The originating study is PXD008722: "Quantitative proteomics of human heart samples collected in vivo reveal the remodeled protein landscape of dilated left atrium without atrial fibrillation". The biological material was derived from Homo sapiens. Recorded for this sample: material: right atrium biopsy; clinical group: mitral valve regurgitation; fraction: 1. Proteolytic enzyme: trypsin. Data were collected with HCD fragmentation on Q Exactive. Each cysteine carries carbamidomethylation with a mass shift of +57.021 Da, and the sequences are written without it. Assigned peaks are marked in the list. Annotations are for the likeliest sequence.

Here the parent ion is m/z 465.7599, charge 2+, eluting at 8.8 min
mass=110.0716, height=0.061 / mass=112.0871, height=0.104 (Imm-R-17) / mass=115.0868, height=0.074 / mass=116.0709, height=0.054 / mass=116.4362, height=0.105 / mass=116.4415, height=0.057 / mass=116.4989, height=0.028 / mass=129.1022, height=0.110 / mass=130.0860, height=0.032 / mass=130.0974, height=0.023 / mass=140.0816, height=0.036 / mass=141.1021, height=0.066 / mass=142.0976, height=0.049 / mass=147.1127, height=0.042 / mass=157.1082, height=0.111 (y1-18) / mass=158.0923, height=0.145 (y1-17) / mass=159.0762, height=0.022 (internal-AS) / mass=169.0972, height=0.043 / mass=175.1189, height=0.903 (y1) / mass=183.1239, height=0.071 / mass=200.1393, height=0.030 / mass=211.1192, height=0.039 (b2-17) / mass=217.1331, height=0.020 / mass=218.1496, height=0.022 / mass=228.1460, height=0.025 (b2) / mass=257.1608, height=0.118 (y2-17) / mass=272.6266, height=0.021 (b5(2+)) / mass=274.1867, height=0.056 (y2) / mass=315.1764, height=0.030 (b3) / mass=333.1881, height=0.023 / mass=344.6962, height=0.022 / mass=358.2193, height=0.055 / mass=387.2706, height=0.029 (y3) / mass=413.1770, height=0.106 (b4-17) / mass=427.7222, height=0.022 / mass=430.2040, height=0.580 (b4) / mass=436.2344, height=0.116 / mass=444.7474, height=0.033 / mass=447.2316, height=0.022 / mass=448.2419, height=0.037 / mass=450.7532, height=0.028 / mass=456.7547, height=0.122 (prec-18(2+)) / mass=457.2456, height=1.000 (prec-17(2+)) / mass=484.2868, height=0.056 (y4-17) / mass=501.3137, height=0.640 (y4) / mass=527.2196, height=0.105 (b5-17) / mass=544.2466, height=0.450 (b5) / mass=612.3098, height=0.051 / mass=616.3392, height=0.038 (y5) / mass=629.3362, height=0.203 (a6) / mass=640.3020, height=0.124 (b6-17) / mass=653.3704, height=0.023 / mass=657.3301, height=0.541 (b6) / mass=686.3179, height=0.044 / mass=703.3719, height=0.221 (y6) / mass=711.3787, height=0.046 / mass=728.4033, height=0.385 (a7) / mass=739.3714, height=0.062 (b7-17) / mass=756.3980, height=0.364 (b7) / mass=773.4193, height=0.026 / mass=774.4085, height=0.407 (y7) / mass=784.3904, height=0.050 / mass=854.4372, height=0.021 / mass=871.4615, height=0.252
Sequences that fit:
  RASDNLVR (prob. 99%)
Modifications: none; Calculated monoisotopic mass: 929.5043 Da; Error: +1.0 ppm; Intensity explained: 80%; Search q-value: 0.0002; Measured neutral mass: 929.505 Da; Order not shown by the fragments: none